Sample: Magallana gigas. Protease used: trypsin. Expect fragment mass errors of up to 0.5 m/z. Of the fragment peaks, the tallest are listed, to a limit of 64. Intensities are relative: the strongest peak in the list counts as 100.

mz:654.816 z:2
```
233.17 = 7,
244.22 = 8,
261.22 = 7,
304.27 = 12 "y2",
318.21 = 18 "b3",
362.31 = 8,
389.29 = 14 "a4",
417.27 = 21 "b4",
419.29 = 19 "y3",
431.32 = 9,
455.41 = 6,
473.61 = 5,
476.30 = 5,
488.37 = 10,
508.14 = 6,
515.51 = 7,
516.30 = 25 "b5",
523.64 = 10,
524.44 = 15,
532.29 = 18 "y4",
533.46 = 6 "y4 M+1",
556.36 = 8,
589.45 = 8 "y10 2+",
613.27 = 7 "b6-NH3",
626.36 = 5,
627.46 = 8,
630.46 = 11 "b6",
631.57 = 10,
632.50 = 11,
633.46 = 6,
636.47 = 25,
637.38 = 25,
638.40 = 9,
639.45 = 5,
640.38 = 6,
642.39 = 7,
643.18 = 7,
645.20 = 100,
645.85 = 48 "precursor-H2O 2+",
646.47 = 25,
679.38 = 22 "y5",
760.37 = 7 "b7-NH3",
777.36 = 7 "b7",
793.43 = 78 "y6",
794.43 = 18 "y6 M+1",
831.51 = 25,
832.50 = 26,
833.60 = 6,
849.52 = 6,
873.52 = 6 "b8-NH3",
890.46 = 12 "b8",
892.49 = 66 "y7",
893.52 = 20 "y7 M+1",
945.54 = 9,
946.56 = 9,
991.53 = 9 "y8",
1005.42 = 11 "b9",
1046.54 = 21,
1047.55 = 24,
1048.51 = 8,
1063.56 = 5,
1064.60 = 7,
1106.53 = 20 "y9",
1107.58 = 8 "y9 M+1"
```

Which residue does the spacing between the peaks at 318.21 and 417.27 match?
Here the gap is 99.06, a match for valine (V) with its residue mass of 99.07.

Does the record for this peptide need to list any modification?
Modifications to report: none.

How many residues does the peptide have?
It contains 11 residues.

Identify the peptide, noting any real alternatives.
MADVVNFLDER - 99%

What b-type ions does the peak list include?
b3, b4, b5, b6, b7, b8 and b9.